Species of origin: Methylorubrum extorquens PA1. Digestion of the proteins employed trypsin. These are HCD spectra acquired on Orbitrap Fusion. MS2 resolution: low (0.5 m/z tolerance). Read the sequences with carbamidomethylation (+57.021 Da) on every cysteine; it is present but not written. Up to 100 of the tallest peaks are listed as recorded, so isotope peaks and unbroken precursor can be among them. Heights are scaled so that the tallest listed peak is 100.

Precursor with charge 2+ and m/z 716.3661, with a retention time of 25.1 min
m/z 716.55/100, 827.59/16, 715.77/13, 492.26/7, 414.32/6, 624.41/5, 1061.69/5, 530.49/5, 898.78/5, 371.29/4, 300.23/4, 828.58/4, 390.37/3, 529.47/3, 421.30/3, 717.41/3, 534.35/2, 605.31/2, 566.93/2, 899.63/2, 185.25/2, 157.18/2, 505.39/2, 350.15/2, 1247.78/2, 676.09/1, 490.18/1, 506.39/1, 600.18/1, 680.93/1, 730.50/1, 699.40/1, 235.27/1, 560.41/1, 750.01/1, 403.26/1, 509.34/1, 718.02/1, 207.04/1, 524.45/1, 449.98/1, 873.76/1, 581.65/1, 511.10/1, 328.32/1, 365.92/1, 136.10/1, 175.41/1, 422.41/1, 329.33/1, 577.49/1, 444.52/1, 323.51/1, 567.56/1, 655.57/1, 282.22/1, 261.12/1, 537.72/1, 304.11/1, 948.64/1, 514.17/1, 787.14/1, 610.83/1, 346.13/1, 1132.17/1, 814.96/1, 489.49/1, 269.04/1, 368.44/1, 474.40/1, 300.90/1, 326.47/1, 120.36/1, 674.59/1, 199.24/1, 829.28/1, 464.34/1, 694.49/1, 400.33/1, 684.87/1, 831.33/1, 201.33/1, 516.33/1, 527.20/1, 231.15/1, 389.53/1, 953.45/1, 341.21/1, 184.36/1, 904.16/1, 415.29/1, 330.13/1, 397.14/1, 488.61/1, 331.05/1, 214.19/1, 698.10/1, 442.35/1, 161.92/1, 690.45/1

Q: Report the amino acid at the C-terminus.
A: Arginine (R).

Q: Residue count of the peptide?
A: Residues: 13.

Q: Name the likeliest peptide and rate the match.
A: AIDAYAPPKDSQR
Probability correct: 0.99

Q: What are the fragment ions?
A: 185.25 -> b2 | 282.22 -> b3-H2O | 300.23 -> b3 | 371.29 -> b4 | 390.37 -> y3 | 414.32 -> y7(2+) | 505.39 -> y4 | 516.33 -> b5-H2O | 534.35 -> b5 | 566.93 -> y10(2+) | 605.31 -> b6 | 624.41 -> y11(2+) | 730.50 -> y6 | 827.59 -> y7 | 828.58 -> y7+i | 898.78 -> y8 | 1061.69 -> y9 | 1247.78 -> y11